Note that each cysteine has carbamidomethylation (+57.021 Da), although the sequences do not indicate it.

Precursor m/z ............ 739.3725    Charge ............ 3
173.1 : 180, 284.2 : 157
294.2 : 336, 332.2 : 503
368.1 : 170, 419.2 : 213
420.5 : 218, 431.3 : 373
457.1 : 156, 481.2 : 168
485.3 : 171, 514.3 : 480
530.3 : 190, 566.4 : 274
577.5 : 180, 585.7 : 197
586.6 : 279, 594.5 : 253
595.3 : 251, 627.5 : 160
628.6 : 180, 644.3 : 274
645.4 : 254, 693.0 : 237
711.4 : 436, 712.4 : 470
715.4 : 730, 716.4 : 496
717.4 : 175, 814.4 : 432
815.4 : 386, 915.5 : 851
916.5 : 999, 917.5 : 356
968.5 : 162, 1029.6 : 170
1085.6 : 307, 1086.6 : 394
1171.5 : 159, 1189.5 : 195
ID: ETHKDDGGQYGITVANVVGQK
Chance of being right: 0.99
Runners-up: none close
Mods: none | Elemental formula: C94H150N28O34 | Theoretical neutral mass: 2215.0869 Da | Share of listed intensity explained: 37% | Protein match: Titin (TTN, Q8WZ42) | Organism: Homo sapiens
Ion assignments:
332.2 → y(3)
431.3 → y(4)
530.3 → y(5)
644.3 → y(6)
715.4 → y(7)
814.4 → y(8)
915.5 → y(9)
1085.6 → y(11)
368.1 → b(3)
968.5 → b(9)
566.4 → b(10)^2+
585.7 → b(11)-H2O^2+
693.0 → b(13)-H2O^2+

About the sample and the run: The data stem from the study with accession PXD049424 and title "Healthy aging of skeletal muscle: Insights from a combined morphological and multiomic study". Taxonomy: Homo sapiens. Recorded for this sample: material: skeletal muscle biopsy; clinical group: healthy (no neuromuscular disorder); extract: whole tissue protein lysate, tryptic digest. Protein digestion was performed with trypsin. Data were collected with HCD fragmentation on Orbitrap Fusion Lumos. Fragment m/z values are accurate only to about 0.5.